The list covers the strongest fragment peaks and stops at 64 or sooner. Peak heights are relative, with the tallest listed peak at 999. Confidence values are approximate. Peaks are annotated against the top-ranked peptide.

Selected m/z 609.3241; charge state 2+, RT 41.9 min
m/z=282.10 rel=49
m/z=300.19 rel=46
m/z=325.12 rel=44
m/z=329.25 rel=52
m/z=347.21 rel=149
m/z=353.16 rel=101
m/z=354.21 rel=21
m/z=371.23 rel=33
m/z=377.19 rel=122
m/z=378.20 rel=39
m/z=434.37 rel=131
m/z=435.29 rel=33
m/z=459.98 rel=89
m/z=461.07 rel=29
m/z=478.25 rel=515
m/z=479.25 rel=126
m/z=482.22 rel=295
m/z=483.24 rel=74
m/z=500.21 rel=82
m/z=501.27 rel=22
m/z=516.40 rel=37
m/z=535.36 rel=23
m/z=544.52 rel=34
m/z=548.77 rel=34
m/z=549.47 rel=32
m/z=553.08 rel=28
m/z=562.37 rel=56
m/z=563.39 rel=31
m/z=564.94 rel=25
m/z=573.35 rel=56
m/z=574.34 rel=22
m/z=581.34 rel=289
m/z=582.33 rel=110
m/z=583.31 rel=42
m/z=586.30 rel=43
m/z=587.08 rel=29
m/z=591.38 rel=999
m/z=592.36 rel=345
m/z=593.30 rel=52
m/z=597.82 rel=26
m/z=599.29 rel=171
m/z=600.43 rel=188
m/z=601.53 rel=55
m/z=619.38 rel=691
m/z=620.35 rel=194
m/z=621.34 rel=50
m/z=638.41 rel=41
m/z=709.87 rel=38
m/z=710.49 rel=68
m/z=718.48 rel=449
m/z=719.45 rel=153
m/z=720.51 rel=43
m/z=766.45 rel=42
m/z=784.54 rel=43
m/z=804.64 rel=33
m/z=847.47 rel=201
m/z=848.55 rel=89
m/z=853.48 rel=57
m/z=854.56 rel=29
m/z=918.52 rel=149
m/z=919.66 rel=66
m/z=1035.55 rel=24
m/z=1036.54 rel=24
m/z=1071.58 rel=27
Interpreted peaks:
y_3 347.21
y_4 434.37
y_5 562.37
y_6 619.38
y_7 718.48
y_8 847.47
y_9 918.52
y_9 2+ 459.98
y_10 2+ 516.40
b_3 300.19
b_4 371.23
b_5 500.21
b_6 599.29
b_8 784.54
y_3-H2O 329.25
b_3-H2O 282.10
b_4-H2O 353.16
b_5-H2O 482.22
b_6-H2O 581.34
b_7-H2O 638.41
b_8-H2O 766.45
b_9-H2O 853.48
parent-H2O 2+ 600.43
y_4 isotope 435.29
b_5 isotope 501.27
b_6-H2O isotope 582.33
y_6 isotope 620.35
y_7 isotope 719.45
y_8 isotope 848.55
y_9 isotope 919.66
Candidate peptides:
1. EGLAEVGQSSLK [very strong]
Monoisotopic mass: 1216.6299 Da
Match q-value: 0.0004
Observed mass: 1216.634 Da
Stretches of unproven order: E1-G2, S10-K12

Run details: Species listed for the study: Streptococcus agalactiae FSL S3-026 and Streptococcus dysgalactiae subsp. equisimilis SK1249. The peptides come from proteins digested with trypsin. Expect fragment mass errors of up to 0.5 m/z.